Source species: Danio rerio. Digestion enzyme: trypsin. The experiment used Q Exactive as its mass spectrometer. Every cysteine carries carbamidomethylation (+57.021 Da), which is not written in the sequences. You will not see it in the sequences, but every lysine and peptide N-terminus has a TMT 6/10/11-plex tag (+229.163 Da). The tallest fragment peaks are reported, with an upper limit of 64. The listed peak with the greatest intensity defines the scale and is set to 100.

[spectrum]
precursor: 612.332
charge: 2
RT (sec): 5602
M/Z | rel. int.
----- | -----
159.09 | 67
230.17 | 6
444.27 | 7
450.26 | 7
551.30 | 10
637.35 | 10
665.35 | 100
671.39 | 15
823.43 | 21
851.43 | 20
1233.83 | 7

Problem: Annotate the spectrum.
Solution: immonium W 159.09, tag ion 230.17, b2 450.26, b3 551.30, a4 637.35, b4 665.35, a5 823.43, b5 851.43

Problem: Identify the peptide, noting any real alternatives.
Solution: {"GYTNWAIGL": "98%"}